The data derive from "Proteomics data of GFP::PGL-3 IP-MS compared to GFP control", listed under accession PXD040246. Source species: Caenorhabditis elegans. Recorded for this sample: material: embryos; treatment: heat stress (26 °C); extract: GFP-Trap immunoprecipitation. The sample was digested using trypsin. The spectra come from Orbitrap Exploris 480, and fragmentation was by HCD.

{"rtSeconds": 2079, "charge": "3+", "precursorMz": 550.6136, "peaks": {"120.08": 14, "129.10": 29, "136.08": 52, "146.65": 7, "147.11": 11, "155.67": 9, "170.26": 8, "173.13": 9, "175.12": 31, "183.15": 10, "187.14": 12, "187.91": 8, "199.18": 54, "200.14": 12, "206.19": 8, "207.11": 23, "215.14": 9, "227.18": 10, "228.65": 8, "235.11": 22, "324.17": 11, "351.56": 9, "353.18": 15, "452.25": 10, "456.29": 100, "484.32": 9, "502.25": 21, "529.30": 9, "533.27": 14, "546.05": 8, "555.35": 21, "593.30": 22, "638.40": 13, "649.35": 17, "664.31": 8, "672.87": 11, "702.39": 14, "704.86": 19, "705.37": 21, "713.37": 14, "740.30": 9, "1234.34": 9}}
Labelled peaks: {"y1": 175.12, "y4": 456.29, "y4++": 228.65, "y5": 555.35, "y6": 702.39, "b2": 235.11, "b5": 533.27, "y6-CH4SO": 638.40, "a2": 207.11, "Imm-Y": 136.08}
Proposed peptide: YAANIEASQM(ox)VPLAR
Confidence: very likely, 90%
Mods: oxidation on M10 | Elemental formula: C71H116N20O23S | Monoisotopic mass: 1648.8243 Da | Share of listed intensity explained: 41% | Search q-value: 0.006 | Source protein: TPR_REGION domain-containing protein (CELE_Y76B12C.6, U4PBZ1) | Location: 29-43 | Observed mass: 1648.819 Da | Order not shown by the fragments: Y1-A2, A3-I5, E6-Q9, P12-A14